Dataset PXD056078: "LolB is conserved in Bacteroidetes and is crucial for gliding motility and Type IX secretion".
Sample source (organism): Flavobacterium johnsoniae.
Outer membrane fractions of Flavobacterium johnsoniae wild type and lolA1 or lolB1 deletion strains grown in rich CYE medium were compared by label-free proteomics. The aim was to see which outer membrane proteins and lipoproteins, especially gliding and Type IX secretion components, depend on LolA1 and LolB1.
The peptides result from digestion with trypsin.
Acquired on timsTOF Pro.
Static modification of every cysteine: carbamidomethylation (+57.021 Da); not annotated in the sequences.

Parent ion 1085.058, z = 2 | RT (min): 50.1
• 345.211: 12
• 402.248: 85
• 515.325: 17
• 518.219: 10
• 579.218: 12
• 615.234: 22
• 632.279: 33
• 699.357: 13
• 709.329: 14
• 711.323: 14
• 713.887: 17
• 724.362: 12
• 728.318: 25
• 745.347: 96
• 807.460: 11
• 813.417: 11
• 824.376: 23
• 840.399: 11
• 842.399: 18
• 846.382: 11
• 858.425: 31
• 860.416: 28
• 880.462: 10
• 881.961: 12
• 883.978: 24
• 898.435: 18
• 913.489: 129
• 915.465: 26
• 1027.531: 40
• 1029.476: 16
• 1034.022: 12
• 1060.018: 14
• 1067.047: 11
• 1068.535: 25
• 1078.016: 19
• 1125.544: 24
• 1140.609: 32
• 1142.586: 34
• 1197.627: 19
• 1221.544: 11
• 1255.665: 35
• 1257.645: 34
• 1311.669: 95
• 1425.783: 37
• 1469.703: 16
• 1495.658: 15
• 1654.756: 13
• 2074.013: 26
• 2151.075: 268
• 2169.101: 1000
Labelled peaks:
| m/z | ion |
|---|---|
| 402.248 | y4+ |
| 515.325 | y5+ +I |
| 913.489 | y8+ +PDW |
| 1027.531 | y9+ +N |
| 1140.609 | y10+ +I |
| 1311.669 | y12+ +GN |
| 518.219 | b5+ |
| 745.347 | b7+ +NI |
| 858.425 | b8+ +I |
| 915.465 | b9+ +G |
| 1029.476 | b10+ +N |
| 1142.586 | b11+ +I |
| 1654.756 | b15+ |
| 615.234 | b6-NH3+ |
| 728.318 | b7-NH3+ |
| 898.435 | b9-NH3+ |
| 1125.544 | b11-NH3+ |
| 2169.101 | prec+ |
Interpretation: NTSTNNIIGNINPDWIGGIR (90%)
Matched intensity: 67%
Bond coverage: 9 of 19
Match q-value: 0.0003
From protein: SusC-like TonB-dependent receptor (Fjoh_0403, A5FMY7)
Protein positions: 885-904
Peptide ends: one end was not made by the enzyme
Order taken from the database: N1-N5, N6-I7, P13-W15, G17-R20